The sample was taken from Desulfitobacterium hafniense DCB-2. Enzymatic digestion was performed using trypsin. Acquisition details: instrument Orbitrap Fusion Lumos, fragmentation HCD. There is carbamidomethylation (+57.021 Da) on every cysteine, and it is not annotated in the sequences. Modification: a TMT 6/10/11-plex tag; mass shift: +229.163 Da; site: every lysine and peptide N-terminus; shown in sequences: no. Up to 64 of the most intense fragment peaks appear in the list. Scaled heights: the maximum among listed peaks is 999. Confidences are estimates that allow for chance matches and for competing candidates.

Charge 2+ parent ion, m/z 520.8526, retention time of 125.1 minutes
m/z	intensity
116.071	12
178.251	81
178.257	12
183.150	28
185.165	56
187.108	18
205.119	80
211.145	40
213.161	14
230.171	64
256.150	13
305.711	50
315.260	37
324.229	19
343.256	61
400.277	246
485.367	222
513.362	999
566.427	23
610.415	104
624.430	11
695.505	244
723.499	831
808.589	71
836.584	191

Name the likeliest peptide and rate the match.
LGIPLLVS [very strong]

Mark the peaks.
183.15  int(IP-CO)
185.17  int(LV-CO)
187.11  y2-H2O
205.12  y2
211.15  int(IP)
213.16  int(LV)
230.17  tag ion
315.26  a1
324.23  int(IPL)
343.26  b1
400.28  b2
485.37  a3
513.36  b3
610.42  b4
695.51  a5
723.50  b5
808.59  a6
836.58  b6

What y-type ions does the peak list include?
y2.